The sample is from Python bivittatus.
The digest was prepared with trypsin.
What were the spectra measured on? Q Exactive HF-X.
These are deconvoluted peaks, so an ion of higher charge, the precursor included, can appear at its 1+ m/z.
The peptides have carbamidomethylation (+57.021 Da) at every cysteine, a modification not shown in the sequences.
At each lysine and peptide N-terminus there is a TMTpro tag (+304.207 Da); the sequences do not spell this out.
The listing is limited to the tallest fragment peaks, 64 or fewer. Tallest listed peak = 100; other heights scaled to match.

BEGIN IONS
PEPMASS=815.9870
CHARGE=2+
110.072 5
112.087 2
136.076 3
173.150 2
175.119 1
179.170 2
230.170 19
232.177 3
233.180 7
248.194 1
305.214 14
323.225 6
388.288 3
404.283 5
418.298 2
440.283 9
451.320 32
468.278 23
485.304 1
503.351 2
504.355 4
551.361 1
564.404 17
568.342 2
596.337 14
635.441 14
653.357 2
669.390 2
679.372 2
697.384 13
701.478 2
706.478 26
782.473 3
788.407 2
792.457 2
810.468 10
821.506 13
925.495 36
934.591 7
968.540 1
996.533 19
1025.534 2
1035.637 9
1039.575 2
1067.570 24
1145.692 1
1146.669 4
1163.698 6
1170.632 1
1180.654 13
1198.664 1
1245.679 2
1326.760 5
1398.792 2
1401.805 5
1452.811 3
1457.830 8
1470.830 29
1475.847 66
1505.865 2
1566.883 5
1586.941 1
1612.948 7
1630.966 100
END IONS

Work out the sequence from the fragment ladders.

Precursor at m/z 815.9870 and 2+, hence neutral mass 1629.959 Da.

y ladder as read from the C-terminus, with water plus a proton (19.018) as the base:
y1 451.320: +432.302 = K(+304.21)
y2 564.404: +113.084 = L/I
y3 635.441: +71.037 = A
y4 706.478: +71.037 = A
y5 821.506: +115.028 = D
y6 934.591: +113.085 = L/I
y7 1035.637: +101.046 = T
y8 1163.698: +128.061 = Q
Last y ion to whole peptide (MH+): 467.27 = Y with the terminal +304.21

The b series goes from the N-terminus, and its starting value is a proton (1.007):
b1 468.278: +467.271 = Y with the terminal +304.21
b2 596.337: +128.059 = Q
b3 697.384: +101.047 = T
b4 810.468: +113.084 = L/I
b5 925.495: +115.027 = D
b6 996.533: +71.038 = A
b7 1067.570: +71.037 = A
b8 1180.654: +113.084 = L/I
The last b ion falls 432.30 short of MH+ minus water, which corresponds to K(+304.21)

Peptide: YQTLDAALK | calculated mass: 1629.959 Da. The mass differences alone cannot distinguish L from I.

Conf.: 0.99
Peak labels: 1630.966: prec; 925.495: b(5); 451.320: y(1); 706.478: y(4); 1067.570: b(7); 468.278: b(1); 996.533: b(6); 564.404: y(2); 596.337: b(2); 635.441: y(3); 305.214: whole tag; 1180.654: b(8); 697.384: b(3); 821.506: y(5); 810.468: b(4); 1035.637: y(7); 440.283: a(1); 934.591: y(6); 1163.698: y(8); 1146.669: y(8)-NH3; 136.076: imm(Y); 782.473: a(4); 568.342: a(2); 792.457: b(4)-H2O; 679.372: b(3)-H2O; 669.390: a(3); 1039.575: a(7); 968.540: a(6); 1145.692: y(8)-H2O